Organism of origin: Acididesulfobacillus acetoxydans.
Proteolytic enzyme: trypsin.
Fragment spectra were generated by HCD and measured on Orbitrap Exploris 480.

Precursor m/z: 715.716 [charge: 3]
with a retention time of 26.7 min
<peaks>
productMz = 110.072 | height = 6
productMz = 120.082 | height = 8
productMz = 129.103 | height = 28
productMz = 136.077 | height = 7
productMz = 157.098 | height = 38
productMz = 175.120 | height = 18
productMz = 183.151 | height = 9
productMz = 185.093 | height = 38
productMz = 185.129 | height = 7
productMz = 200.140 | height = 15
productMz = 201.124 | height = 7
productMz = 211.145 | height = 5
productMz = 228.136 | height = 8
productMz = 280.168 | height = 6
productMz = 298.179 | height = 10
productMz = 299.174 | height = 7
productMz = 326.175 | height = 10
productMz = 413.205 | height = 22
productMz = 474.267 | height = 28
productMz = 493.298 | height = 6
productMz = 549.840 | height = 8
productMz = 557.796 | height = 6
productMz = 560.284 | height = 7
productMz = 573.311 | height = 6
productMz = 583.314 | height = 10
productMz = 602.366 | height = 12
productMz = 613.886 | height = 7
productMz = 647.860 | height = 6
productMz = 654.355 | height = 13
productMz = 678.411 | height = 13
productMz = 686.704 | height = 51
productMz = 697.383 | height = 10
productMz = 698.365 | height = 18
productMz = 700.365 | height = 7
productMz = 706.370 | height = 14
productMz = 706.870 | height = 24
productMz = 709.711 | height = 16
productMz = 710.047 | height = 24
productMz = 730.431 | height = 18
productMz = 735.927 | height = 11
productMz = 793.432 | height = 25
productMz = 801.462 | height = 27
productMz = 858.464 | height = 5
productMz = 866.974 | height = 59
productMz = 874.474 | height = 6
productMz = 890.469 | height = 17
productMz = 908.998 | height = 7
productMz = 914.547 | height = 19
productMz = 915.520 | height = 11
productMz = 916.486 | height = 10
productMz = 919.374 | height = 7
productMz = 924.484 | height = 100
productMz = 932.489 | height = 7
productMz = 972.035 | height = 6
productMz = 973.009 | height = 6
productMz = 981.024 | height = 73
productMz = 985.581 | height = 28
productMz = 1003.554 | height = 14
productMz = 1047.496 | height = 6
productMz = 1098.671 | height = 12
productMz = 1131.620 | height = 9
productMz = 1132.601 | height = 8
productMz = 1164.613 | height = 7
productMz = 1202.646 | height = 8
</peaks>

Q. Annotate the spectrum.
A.
* 120.082 = Imm-F
* 157.098 = a2
* 175.120 = y1
* 183.151 = int PL-CO
* 185.093 = b2
* 185.129 = int LA
* 211.145 = int PL
* 280.168 = b3-H2O
* 298.179 = b3
* 326.175 = int PLD
* 413.205 = b4
* 474.267 = y4
* 493.298 = y9²⁺
* 549.840 = y10²⁺
* 560.284 = b5
* 602.366 = y5
* 613.886 = y11²⁺
* 654.355 = y17³⁺
* 678.411 = y12²⁺
* 686.704 = y18³⁺
* 709.711 = parent-H2O³⁺
* 710.047 = parent-NH3³⁺
* 730.431 = y6
* 735.927 = y13²⁺
* 793.432 = y14²⁺
* 801.462 = y7
* 858.464 = y15-NH3²⁺
* 866.974 = y15²⁺
* 914.547 = y8
* 919.374 = b8
* 924.484 = y16²⁺
* 972.035 = y17-H2O²⁺
* 981.024 = y17²⁺
* 985.581 = y9
* 1098.671 = y10

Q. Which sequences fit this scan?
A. SPLDFDDEKLALAQKGLER
ID confidence: 0.99
Looks chimeric with: NLAQISDEGTLLR (2+, m/z 715.39): b2 228.136, b3 299.174, y8 890.469, y9 1003.554, y11 1202.646